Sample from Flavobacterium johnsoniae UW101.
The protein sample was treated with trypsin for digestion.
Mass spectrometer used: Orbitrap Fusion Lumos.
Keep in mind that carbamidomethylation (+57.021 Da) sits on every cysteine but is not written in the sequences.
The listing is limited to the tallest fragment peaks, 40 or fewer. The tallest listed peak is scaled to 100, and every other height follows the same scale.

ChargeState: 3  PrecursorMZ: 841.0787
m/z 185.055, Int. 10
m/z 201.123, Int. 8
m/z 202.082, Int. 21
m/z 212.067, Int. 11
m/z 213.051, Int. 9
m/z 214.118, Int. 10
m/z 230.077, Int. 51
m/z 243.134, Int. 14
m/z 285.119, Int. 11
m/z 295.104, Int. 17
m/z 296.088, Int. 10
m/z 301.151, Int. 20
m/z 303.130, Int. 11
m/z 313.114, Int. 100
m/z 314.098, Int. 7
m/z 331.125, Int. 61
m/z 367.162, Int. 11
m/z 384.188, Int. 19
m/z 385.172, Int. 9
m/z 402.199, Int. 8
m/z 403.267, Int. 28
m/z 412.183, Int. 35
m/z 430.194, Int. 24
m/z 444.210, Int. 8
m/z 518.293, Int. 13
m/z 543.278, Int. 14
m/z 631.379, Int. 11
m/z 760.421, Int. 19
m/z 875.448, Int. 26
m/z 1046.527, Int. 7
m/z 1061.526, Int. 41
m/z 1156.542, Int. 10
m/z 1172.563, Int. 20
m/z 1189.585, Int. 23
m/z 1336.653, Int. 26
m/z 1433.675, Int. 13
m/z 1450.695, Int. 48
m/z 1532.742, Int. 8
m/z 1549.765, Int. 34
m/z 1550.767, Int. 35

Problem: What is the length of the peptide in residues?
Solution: It has 22 residues.

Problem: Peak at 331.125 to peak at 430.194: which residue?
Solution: A difference of 99.069 is observed; it matches valine (V), residue mass 99.068.

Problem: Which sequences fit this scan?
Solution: DNTVIESNVVNFQWDELDGAKK
Posterior probability: 99%
Also possible: n/a

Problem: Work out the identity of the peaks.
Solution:
201.123	internal TV
202.082	a2
212.067	b2-H2O
213.051	b2-NH3
214.118	internal NV
230.077	b2
243.134	internal IE
301.151	internal SNV
303.130	a3
313.114	b3-H2O
314.098	b3-NH3
331.125	b3
402.199	a4
403.267	y4
412.183	b4-H2O
430.194	b4
444.210	internal IESN
518.293	y5
543.278	b5
631.379	y6
760.421	y7
875.448	y8
1046.527	y18^2
1061.526	y9
1172.563	y10-NH3
1189.585	y10
1336.653	y11
1433.675	y12-NH3
1450.695	y12
1532.742	y13-NH3
1549.765	y13
1550.767	y13 13C

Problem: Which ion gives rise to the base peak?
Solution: Peak at m/z 313.114, assigned b3-H2O: the first 3 residues (DNT), charge 1+ after loss of water.

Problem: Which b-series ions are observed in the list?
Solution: b2, b3, b4 and b5.

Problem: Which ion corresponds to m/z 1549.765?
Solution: For m/z 1549.765, the assignment is y13: the last 13 residues (VNFQWDELDGAKK), charge 1+.